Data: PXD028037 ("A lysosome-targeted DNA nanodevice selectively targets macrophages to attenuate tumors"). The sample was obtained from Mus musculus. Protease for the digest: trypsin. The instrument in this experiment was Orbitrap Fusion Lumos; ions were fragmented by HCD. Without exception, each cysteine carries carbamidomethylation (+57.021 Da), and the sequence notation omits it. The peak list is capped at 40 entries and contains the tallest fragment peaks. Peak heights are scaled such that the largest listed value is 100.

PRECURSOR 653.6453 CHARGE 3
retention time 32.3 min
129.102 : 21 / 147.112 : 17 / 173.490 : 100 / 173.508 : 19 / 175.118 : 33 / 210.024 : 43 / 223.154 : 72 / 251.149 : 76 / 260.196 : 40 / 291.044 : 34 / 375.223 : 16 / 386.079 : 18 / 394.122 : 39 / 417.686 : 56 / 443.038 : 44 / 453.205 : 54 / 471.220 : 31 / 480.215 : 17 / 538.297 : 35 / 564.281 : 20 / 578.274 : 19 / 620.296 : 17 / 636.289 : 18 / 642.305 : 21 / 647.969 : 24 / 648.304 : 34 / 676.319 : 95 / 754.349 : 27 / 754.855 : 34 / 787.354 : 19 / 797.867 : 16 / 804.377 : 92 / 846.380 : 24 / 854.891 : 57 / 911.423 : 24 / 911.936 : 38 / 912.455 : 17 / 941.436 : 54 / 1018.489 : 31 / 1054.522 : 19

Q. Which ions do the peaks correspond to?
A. y1 +R (175.118) | y6 (676.319) | y7 +Q (804.377) | y8 +H (941.436) | y8^2+ (471.220) | y9 +L (1054.522) | y11^2+ +NA (620.296) | y13^2+ +HM (754.349) | y14^2+ +S (797.867) | y15^2+ +N (854.891) | y16^2+ +L (911.423) | b2 +HL (251.149) | b7^2+ (417.686) | b8^2+ +A (453.205) | b9 +L (1018.489) | b10^2+ +H (578.274) | b11^2+ +Q (642.305) | y7-NH3 (787.354) | y15-NH3^2+ (846.380) | a2 (223.154) | parent-NH3^3+ (647.969) | parent-NH3^3+ isotope (648.304) | y13^2+ isotope (754.855)

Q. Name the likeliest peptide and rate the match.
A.
#1 HLNSHMNALHQGMQANR (0.99)

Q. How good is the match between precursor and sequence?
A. theoretical_mz=653.6443; error=+1.5 ppm.